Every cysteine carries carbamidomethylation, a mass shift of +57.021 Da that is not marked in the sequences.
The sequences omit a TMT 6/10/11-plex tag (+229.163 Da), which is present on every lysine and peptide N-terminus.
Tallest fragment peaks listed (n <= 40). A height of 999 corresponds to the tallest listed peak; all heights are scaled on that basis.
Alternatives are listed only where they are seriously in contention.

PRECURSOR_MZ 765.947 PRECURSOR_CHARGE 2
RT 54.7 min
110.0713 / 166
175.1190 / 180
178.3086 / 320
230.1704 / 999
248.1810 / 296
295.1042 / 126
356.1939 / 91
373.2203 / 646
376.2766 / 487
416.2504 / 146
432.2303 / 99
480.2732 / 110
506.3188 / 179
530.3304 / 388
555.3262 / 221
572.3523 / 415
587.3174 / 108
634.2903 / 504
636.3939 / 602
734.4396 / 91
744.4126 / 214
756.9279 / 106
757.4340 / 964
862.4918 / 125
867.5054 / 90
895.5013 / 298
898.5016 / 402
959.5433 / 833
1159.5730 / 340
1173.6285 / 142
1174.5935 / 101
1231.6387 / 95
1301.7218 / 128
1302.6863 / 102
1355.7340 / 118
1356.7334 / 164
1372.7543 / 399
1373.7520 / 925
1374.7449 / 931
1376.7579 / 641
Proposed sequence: WRPPEPYK
Estimated confidence: near certain
Modified residues: only the fixed ones | Intensity explained: 40% | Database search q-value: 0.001 | Order taken from the database: P4-E5, P6-Y7
Fragment ions:
110.0713 / 166 ?
175.1190 / 180 ?
178.3086 / 320 ?
230.1704 / 999 intact tag
248.1810 / 296 ?
295.1042 / 126 ?
356.1939 / 91 ?
373.2203 / 646 ?
376.2766 / 487 y1
416.2504 / 146 b1
432.2303 / 99 ?
480.2732 / 110 y6++
506.3188 / 179 ?
530.3304 / 388 ?
555.3262 / 221 b2-NH3
572.3523 / 415 b2
587.3174 / 108 ?
634.2903 / 504 ?
636.3939 / 602 y3
734.4396 / 91 ?
744.4126 / 214 ?
756.9279 / 106 ?
757.4340 / 964 parent-NH3++
862.4918 / 125 y5
867.5054 / 90 a5
895.5013 / 298 b5
898.5016 / 402 ?
959.5433 / 833 y6
1159.5730 / 340 ?
1173.6285 / 142 ?
1174.5935 / 101 ?
1231.6387 / 95 ?
1301.7218 / 128 ?
1302.6863 / 102 ?
1355.7340 / 118 ?
1356.7334 / 164 ?
1372.7543 / 399 ?
1373.7520 / 925 ?
1374.7449 / 931 ?
1376.7579 / 641 ?

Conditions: Taxon: Arabidopsis thaliana. Experimental condition: strain: Col-4; material: seedlings; genotype: wild type; medium: half-strength Murashige and Skoog, 1% sucrose, agar; fraction: 5. Protease for the digest: trypsin. Data were collected with HCD fragmentation on Orbitrap Fusion Lumos.